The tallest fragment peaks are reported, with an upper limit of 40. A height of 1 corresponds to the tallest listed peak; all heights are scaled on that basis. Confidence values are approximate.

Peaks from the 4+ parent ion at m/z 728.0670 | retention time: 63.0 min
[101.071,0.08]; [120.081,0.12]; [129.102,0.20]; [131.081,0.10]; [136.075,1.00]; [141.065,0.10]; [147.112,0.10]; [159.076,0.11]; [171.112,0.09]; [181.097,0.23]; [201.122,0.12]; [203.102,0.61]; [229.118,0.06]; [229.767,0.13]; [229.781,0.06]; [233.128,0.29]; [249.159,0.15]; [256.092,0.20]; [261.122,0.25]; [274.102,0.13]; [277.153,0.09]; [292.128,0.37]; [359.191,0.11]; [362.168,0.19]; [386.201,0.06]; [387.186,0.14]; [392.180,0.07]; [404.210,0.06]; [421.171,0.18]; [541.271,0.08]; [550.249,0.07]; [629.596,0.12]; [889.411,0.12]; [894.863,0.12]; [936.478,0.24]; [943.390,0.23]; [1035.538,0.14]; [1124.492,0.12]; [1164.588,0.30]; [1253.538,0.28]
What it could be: {"GTDIYLPYTPPSSESC(+57.02)HDGYQHQEK": 0.90}
Mods: carbamidomethylation on C16; Chemical formula: C126H181N33O45S; Calculated mass: 2908.2610 Da; Share of listed intensity explained: 66%; Protein: Glutamine and serine-rich protein 1 (QSER1, Q2KHR3); Location: 1106-1130; Observed mass: 2908.239 Da; Residues the ladder does not order: G1-T2, L6-T9, P11-D18, G19-Q21, Q23-E24
Peak identities:
147.112 → y1
404.210 → y3
541.271 → y4
181.097 → y4^3
889.411 → y7
894.863 → y15^2
943.390 → y16^2
159.076 → b2
274.102 → b3
387.186 → b4
550.249 → b5
1253.538 → b22^2
129.102 → y1-H2O
386.201 → y3-H2O
141.065 → b2-H2O
256.092 → b3-H2O
131.081 → a2
359.191 → a4
201.122 → int DI-CO
229.118 → int DI
233.128 → int PY-CO
249.159 → int IY-CO
261.122 → int PY
277.153 → int IY
362.168 → int PYT
392.180 → int DIY
101.071 → immonium Q
136.075 → immonium Y
Probable second peptide in the scan: YQEVTNNLEFAK [z=2] - b2 292.128, b3 421.171, y8 936.478, y9 1035.538, y10 1164.588

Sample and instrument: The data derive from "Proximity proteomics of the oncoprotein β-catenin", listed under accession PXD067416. Species: Homo sapiens. The sample: strain: HEK293T; material: cells, streptavidin pull-down of biotinylated proteins; treatment: biotin; dose: 500 µM biotin; time: 3 h biotin labelling; medium: DMEM with 10% fetal bovine serum. Proteolysis: trypsin. Mass spectrometer LTQ Orbitrap Velos, fragmentation HCD.